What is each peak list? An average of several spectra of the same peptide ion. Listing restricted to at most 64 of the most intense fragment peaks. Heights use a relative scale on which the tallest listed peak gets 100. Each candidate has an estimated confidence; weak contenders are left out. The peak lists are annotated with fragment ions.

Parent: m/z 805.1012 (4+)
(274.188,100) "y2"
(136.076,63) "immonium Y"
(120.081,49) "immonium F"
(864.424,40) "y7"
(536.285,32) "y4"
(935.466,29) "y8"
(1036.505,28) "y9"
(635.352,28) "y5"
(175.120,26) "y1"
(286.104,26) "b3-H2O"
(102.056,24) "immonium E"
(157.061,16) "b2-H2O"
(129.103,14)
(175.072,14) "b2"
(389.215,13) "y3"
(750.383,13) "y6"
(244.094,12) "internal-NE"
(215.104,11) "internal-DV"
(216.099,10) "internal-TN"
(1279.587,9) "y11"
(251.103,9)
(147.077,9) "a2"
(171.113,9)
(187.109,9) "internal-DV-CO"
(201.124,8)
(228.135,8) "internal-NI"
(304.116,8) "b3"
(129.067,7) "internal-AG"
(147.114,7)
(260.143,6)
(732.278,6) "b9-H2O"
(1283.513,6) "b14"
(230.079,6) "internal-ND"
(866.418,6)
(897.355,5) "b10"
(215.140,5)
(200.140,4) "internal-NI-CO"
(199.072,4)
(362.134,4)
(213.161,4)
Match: SSEAGGSSSFASNNIYDYTNETANDVFDVR (prob. 90%)
Modified residues: none | Intensity explained: 89% | Source protein: Maltoporin (lamB, P02943) | Location: 171-200 | Order taken from the database: A4-F10, A11-N14, I15-T19, N20-E21

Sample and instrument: Species: Escherichia coli. Fragmentation type: HCD.